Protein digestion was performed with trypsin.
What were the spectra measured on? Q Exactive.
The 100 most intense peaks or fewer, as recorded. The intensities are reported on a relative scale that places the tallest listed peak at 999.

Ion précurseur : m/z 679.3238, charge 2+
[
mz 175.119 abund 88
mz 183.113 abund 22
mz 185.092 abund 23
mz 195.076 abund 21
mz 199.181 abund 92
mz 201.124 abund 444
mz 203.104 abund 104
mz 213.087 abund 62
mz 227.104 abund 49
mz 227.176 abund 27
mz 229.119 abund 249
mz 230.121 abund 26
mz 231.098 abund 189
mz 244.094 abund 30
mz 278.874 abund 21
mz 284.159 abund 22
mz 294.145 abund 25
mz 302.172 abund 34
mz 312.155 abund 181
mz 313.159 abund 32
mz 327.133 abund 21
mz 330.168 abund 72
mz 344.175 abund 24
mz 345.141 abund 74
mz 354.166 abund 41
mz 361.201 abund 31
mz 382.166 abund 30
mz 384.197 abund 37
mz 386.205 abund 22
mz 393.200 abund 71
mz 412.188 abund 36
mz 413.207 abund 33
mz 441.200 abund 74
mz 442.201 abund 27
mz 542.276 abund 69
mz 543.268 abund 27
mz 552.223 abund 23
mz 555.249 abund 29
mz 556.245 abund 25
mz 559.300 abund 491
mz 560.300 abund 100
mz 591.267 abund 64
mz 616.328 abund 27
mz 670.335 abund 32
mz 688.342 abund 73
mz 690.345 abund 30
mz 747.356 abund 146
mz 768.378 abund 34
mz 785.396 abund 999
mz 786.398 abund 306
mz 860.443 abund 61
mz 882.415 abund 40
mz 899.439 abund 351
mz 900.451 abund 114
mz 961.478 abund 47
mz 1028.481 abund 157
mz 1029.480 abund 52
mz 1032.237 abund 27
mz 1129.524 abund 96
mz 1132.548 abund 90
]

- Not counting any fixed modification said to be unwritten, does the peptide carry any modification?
  Modifications to report: none.

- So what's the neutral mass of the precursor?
  1356.633 Da, obtained as 2 × (m/z − 1.00728).

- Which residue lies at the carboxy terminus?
  That is arginine (R).

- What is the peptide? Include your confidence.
  1) DLTENPEPTWR (very high)

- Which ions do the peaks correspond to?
  y1 +R = 175.119, y2 +W = 361.201, y4 +PT = 559.300, y5 +E = 688.342, y6 +P = 785.396, y6²⁺ = 393.200, y7 +N = 899.439, y8 +E = 1028.481, y9 +T = 1129.524, b2 +DL = 229.119, b3 +T = 330.168, y2-NH3 = 344.175, y4-NH3 = 542.276, y5-H2O = 670.335, y6-H2O²⁺ = 384.197, y7-NH3 = 882.415, b3-H2O = 312.155, b4-H2O = 441.200, a2 = 201.124, a3 = 302.172, internal-TE-CO = 203.104, internal-TE-H2O = 213.087, internal-PE = 227.104, internal-TE = 231.098, internal-EN = 244.094, internal-TEN-H2O = 327.133, internal-TEN = 345.141, b2 13C = 230.121, b3-H2O 13C = 313.159, b4-H2O 13C = 442.201, y4 13C = 560.300, y6 13C = 786.398, y7 13C = 900.451, y8 13C = 1029.480
Likely co-fragmented peptide: ILGNTLGVGAC(cam)QR (2+, m/z 679.87): b2 = 227.176, y5 = 591.267, y7 = 747.356, y8 = 860.443, y11 = 1132.548